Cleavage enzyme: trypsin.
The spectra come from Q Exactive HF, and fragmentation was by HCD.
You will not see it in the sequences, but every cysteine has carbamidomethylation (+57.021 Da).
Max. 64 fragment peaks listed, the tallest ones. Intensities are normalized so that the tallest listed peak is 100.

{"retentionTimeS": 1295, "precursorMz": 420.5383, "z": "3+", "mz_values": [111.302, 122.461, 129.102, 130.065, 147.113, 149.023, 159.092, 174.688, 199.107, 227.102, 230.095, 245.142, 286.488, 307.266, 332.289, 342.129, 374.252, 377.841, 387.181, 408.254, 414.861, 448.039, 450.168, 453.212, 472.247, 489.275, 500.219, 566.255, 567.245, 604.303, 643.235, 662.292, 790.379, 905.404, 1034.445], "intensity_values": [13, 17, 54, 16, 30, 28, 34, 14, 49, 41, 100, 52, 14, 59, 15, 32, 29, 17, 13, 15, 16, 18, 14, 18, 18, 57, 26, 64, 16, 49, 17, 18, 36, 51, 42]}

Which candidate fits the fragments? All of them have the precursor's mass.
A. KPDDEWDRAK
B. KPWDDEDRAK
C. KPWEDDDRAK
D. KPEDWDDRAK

D; KPEDWDDRAK. b and y ions matched: 6 for A, 6 for B, 7 for C and 10 for D.

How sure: 0.99
Assigned peaks:
| m/z | ion |
|---|---|
| 566.255 | y9^2 |
| 489.275 | y4 |
| 129.102 | y1-H2O |
| 245.142 | y4^2 |
| 905.404 | y7 |
| 604.303 | y5 |
| 1034.445 | y8 |
| 227.102 | b4-NH3^2 |
| 790.379 | y6 |
| 159.092 | immonium W |
| 342.129 | internal PED |
| 147.113 | y1 |
| 374.252 | y3 |
| 453.212 | y7^2 |
| 472.247 | y4-NH3 |
| 643.235 | internal PEDWD |
| 377.841 | y9^3 |
| 414.861 | parent-NH3^3 |
| 387.181 | y6-NH3^2 |